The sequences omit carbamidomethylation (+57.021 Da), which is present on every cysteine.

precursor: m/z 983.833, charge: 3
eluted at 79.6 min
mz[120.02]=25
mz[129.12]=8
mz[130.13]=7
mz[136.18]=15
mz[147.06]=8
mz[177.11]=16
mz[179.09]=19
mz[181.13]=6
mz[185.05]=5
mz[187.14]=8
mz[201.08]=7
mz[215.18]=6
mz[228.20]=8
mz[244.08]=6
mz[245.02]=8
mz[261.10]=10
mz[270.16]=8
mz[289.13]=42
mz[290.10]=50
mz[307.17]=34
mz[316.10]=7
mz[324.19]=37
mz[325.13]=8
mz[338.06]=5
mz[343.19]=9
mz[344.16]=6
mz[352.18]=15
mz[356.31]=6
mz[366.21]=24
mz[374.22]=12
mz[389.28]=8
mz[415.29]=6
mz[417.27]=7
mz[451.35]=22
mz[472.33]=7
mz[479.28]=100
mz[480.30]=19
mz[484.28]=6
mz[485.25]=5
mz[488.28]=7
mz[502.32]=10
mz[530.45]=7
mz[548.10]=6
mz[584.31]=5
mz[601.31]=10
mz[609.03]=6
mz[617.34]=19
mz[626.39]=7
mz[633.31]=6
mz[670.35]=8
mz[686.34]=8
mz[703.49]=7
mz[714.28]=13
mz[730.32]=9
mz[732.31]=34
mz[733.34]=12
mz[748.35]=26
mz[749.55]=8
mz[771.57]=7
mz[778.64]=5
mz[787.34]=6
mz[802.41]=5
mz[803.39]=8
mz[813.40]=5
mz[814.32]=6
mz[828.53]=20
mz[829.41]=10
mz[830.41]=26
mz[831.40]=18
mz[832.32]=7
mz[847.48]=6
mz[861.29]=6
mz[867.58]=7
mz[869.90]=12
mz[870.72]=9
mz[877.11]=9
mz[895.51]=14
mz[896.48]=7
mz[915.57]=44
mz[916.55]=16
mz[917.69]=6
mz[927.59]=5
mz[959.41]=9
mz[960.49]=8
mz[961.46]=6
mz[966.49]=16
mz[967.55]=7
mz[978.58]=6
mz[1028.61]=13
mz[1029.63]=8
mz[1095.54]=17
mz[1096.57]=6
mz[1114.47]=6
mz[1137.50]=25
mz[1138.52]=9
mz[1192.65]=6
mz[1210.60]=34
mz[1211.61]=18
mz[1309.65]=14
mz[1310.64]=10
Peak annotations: 147.06 -> y1, 374.22 -> y3, 502.32 -> y4, 601.31 -> y5, 714.28 -> y6, 771.57 -> y7, 828.53 -> y8, 915.57 -> y9, 1028.61 -> y10, 1210.60 -> y23(2+), 270.16 -> b3, 530.45 -> b5, 978.58 -> b9, 129.12 -> y1-H2O, 228.20 -> y2-H2O, 356.31 -> y3-H2O, 484.28 -> y4-H2O, 584.31 -> y5-NH3, 847.48 -> b8-H2O, 120.02 -> imm(F), 136.18 -> imm(Y), 829.41 -> y8 13C, 916.55 -> y9 13C, 1029.63 -> y10 13C
Plausible peptides:
  VLGPYTFSIGDTTGFSDYISGGIVQQVK - 90%
Mods: none
Molecular formula: C135H205N31O43
Calculated mass: 2948.4808 Da
Share of listed intensity explained: 23%
From protein: E1 ubiquitin-activating enzyme (A0A913XYA1)
Residues: 275-302
Taxon: Exaiptasia diaphana
Neutral mass: 2948.477 Da
Residues the ladder does not order: V1-G3, P4-Y5, T6-I9, G10-Y18, Q26-V27

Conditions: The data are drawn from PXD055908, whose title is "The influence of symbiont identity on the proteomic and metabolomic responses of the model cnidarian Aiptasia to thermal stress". The sample was prepared from Exaiptasia diaphana. Sample conditions: material: host tissue fraction (symbionts removed). The enzyme used for digestion was trypsin. Setup: Orbitrap Fusion Lumos, HCD. The fragment scans are low resolution (about ±0.5 m/z).